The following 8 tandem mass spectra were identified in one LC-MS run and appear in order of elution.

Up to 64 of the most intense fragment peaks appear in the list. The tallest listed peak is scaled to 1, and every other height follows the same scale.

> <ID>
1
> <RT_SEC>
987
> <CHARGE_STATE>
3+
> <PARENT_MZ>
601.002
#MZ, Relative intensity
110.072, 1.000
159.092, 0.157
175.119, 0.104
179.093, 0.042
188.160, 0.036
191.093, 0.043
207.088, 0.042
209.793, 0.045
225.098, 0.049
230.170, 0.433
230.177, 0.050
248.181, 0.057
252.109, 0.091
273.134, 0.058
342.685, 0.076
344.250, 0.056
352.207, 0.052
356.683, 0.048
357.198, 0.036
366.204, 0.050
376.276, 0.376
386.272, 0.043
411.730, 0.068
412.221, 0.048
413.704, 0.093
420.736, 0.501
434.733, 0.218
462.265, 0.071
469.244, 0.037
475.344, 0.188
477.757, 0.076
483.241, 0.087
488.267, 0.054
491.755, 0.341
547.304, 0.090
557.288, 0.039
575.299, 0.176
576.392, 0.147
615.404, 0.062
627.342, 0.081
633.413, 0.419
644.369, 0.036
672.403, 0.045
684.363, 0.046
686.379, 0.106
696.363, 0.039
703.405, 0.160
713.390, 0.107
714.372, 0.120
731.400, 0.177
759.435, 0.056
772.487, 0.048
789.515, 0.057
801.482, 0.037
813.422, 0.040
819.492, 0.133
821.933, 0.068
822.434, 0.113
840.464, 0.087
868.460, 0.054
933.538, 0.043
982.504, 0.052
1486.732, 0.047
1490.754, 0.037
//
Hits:
1) (tmt)-RGGSGSHNWGTVK(tmt) (confident)
Calculated monoisotopic mass: 1799.9797 Da
Protein match: SERPINE1 mRNA-binding protein 1 (SERBP1, Q8NC51)
Position in protein: 216-228
Fragment matches:
110.072  imm(H)
230.170  intact tag
633.413  y4
376.276  y1
491.755  b8^2
434.733  b7^2
475.344  y2
731.400  b6
703.405  a6
159.092  imm(W)
576.392  y3
819.492  y5
714.372  b6-NH3
713.390  b6-H2O
252.109  internal HN
483.241  b8-NH3^2
840.464  a7
627.342  b5-NH3
615.404  y4-H2O
868.460  b7
982.504  b8
366.204  b6^2
225.098  internal SH
386.272  b1
933.538  y6
207.088  internal SH-H2O
801.482  y5-H2O
357.198  b6-H2O^2
644.369  b5

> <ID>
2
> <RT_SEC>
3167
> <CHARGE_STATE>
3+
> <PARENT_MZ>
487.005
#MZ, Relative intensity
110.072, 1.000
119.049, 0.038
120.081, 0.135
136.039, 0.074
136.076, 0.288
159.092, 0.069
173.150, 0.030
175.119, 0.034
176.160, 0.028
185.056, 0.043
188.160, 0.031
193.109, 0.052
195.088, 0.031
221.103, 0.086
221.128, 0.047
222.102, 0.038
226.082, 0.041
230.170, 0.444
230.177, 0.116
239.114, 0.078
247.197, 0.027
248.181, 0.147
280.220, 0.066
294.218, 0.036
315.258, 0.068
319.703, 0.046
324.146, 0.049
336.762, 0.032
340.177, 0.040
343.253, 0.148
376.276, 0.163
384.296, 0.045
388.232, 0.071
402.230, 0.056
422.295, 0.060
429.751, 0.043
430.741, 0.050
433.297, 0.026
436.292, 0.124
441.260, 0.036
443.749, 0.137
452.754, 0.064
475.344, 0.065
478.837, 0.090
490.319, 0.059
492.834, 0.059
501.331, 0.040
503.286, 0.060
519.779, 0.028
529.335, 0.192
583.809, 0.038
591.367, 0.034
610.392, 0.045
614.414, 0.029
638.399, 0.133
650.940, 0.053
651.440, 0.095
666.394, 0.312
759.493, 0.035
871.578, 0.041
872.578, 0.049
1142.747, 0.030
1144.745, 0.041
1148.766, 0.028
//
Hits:
1) (tmt)-K(tmt)LGNLVK(tmt) (probable)
Calculated monoisotopic mass: 1457.9902 Da
Protein match: BRO1 domain-containing protein BROX (BROX, Q5VW32)
Position in protein: 311-317
Fragment matches:
230.170  intact tag
376.276  y1
436.292  b4^2
475.344  y2
492.834  b5^2
872.578  y6
871.578  b4
294.218  b1^2
759.493  y5

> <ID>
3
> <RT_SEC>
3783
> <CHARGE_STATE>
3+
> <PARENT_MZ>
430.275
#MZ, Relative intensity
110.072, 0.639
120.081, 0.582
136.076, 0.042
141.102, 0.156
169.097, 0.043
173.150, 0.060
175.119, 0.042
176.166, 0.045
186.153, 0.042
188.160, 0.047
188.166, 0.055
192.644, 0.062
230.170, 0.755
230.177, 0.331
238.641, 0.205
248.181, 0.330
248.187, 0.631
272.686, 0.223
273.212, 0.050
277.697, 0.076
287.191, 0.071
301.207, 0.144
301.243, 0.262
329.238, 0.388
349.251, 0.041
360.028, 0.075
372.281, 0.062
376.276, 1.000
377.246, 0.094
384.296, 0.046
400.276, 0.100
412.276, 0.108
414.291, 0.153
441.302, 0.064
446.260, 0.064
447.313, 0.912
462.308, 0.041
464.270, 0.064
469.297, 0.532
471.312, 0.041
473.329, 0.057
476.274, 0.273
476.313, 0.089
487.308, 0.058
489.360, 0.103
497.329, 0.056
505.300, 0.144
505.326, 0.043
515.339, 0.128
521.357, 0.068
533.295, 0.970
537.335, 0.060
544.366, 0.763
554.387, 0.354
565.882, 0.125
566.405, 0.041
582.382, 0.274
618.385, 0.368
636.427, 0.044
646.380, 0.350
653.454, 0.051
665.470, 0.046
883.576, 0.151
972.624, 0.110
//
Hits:
1) (tmt)-VM(ox)GLVPAK(tmt) (confident)
Calculated monoisotopic mass: 1287.7990 Da
Protein match: Fatty acid synthase (FASN, P49327)
Position in protein: 1613-1620
Fragment matches:
376.276  y1
533.295  b3
447.313  y2
544.366  y3
230.170  intact tag
469.297  b3-CH4SO
329.238  b1
618.385  a4
646.380  b4
582.382  b4-CH4SO
476.274  b2
301.243  a1
272.686  y3^2
505.300  a3
412.276  b2-CH4SO

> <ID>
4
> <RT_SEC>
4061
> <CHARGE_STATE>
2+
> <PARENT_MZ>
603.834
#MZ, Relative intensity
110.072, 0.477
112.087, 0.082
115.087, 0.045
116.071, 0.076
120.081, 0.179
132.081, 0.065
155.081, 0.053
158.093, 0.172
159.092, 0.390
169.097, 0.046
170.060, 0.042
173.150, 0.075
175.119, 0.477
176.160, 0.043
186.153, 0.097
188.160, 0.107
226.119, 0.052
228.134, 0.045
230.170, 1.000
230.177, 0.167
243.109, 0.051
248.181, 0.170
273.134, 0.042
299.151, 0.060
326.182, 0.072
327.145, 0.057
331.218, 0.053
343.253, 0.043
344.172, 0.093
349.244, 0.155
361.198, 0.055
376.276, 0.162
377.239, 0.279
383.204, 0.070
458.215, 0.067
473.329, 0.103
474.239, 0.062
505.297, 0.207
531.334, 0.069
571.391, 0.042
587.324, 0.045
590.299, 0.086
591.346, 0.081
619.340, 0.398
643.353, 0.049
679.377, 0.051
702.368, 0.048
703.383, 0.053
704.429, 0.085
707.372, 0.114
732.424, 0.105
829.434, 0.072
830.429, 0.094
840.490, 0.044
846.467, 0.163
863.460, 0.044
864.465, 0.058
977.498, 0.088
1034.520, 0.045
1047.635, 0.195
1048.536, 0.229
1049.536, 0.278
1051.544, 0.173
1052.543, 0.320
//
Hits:
1) (tmt)-FQNLNWR (confident)
Calculated monoisotopic mass: 1205.6508 Da
Protein match: Opioid growth factor receptor (OGFR, Q9NZT2)
Position in protein: 200-206
Fragment matches:
230.170  intact tag
175.119  y1
619.340  b3
159.092  imm(W)
377.239  b1
505.297  b2
120.081  imm(F)
158.093  y1-NH3
846.467  b5
349.244  a1
732.424  b4
830.429  y6
344.172  y2-NH3
704.429  a4
112.087  imm(R-NH3)
591.346  a3
829.434  b5-NH3
458.215  y3-NH3
361.198  y2
702.368  y5

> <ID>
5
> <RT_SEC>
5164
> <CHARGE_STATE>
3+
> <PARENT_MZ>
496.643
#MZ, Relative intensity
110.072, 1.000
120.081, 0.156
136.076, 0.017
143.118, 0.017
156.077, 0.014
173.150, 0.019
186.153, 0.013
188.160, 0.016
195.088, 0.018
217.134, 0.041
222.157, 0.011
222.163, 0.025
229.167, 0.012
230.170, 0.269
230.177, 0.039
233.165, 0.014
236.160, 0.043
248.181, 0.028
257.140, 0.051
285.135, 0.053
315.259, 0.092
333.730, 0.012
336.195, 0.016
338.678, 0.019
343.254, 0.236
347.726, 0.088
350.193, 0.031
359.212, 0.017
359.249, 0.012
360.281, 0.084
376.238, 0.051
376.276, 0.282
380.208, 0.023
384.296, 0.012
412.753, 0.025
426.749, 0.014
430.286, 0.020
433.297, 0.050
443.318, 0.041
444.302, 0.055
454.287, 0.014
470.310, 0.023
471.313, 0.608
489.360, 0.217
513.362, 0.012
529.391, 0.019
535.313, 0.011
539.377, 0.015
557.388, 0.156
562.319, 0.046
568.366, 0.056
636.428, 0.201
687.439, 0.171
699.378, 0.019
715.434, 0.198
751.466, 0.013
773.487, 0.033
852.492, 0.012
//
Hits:
1) (tmt)-IQPFHFIK(tmt) (confident)
Calculated monoisotopic mass: 1486.9066 Da
Protein match: F-box only protein 22 (FBXO22, Q8NEZ5)
Position in protein: 187-194
Fragment matches:
110.072  imm(H)
471.313  b2
376.276  y1
230.170  intact tag
343.254  b1
489.360  y2
636.428  y3
715.434  b4
687.439  a4
120.081  imm(F)
315.259  a1
568.366  b3
285.135  internal FH
257.140  internal FH-CO
443.318  a2
773.487  y4
426.749  b5^2
454.287  b2-NH3
359.249  y1-NH3
852.492  b5

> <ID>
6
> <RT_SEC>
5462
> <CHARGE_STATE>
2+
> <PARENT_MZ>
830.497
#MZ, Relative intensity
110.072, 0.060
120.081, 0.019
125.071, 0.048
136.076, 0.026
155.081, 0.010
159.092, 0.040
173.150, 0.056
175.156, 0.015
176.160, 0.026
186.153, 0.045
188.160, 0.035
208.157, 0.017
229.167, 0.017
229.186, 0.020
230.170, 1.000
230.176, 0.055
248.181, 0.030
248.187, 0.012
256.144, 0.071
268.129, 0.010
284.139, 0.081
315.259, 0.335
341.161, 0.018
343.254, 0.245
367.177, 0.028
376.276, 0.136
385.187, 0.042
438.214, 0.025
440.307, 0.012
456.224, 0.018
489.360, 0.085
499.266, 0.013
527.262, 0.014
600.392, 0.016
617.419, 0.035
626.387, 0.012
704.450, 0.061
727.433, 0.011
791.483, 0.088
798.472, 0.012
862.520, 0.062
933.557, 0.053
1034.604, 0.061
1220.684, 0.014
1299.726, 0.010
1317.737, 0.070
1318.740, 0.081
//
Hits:
1) (tmt)-IPWTAASSQLK(tmt) (confident)
Calculated monoisotopic mass: 1658.9761 Da
Protein match: SRA stem-loop-interacting RNA-binding protein, mitochondrial (SLIRP, Q9GZT3)
Position in protein: 26-36
Fragment matches:
230.170  intact tag
315.259  a1
343.254  b1
376.276  y1
791.483  y5
489.360  y2
284.139  internal PW
1318.740  y10 M+1
256.144  internal PW-CO
1317.737  y10
862.520  y6
704.450  y4
1034.604  y8
933.557  y7
385.187  internal PWT
159.092  imm(W)
617.419  y3
367.177  internal PWT-H2O
456.224  internal PWTA
600.392  y3-NH3
1220.684  y9
527.262  internal PWTAA
798.472  b5
440.307  b2
626.387  b3
727.433  b4
1299.726  y10-H2O

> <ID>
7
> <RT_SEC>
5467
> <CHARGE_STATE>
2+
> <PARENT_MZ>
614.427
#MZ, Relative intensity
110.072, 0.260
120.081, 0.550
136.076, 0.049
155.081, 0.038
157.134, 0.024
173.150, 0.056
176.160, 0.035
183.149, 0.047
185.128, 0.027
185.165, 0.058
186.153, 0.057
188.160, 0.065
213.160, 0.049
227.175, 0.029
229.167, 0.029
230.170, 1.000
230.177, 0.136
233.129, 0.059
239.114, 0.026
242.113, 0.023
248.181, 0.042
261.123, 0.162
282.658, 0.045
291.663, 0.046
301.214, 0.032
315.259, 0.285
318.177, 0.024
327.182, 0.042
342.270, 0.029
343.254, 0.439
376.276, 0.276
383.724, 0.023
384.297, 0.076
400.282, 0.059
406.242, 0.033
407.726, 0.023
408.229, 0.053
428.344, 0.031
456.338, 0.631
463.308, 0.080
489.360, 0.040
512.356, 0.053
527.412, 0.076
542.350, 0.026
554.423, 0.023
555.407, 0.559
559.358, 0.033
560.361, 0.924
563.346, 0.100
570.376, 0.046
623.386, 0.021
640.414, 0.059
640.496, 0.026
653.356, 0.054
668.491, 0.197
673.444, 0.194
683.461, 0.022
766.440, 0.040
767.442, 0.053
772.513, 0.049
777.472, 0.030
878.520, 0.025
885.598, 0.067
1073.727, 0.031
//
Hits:
1) (tmt)-ILVIPSK(tmt) (confident)
Calculated monoisotopic mass: 1226.8368 Da
Protein match: Inner nuclear membrane protein Man1 (LEMD3, Q9Y2U8)
Position in protein: 757-763
Fragment matches:
230.170  intact tag
560.361  y3
456.338  b2
555.407  b3
343.254  b1
315.259  a1
376.276  y1
668.491  b4
673.444  y4
463.308  y2
527.412  a3
885.598  y6
185.165  internal LV-CO
772.513  y5
213.160  internal LV
428.344  a2
542.350  y3-H2O
640.496  a4

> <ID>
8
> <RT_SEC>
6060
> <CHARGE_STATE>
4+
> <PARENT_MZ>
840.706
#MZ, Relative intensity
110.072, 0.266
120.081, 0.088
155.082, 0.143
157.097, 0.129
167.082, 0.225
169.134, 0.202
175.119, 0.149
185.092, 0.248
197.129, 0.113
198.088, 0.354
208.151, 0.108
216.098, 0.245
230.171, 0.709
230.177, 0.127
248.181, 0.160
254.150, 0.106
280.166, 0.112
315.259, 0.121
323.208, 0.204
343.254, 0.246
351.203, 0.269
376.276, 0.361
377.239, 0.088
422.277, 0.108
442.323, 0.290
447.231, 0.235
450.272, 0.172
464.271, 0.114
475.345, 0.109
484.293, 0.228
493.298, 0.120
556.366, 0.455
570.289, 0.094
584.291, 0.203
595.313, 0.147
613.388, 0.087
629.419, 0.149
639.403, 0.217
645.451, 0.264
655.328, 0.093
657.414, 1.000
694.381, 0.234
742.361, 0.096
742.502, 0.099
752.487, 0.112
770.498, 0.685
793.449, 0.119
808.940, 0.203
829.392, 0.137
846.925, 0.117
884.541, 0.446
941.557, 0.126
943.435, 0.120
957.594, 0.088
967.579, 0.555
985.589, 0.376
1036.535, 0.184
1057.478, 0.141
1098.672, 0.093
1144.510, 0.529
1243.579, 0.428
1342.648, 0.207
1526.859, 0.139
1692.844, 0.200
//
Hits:
1) (tmt)-LVNTLNTIPSLGQSPGPVVVSNNSSAHGSQR (confident)
Calculated monoisotopic mass: 3358.7796 Da
Protein match: Pogo transposable element with ZNF domain (POGZ, Q7Z3K3)
Position in protein: 320-350
Fragment matches:
657.414  b4
230.171  intact tag
770.498  b5
967.579  b7-H2O
1144.510  y11
556.366  b3
884.541  b6
1243.579  y12
985.589  b7
198.088  internal NT-H2O
442.323  b2
351.203  internal PGPV
110.072  imm(H)
185.092  internal PS
343.254  b1
216.098  internal NT
447.231  y4
167.082  internal PS-H2O
639.403  b4-H2O
1342.648  y13
584.291  y5
169.134  internal PV-CO
1692.844  y17
450.272  internal PGPVV
629.419  a4
175.119  y1
155.082  internal PG
1057.478  y10
829.392  y8
157.097  internal PS-CO
315.259  a1
943.435  y9
846.925  y17^2
197.129  internal PV
752.487  b5-H2O
254.150  internal GPV
742.502  a5
742.361  y7
570.289  internal PSLGQS
1098.672  b8
655.328  y6
957.594  a7

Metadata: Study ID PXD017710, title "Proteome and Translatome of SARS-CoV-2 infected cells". Source organism: Homo sapiens. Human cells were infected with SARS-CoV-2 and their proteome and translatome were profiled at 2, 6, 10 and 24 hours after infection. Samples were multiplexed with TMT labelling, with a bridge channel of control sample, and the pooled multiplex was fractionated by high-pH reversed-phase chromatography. Proteins were digested with trypsin. Setup: Q Exactive HF, HCD.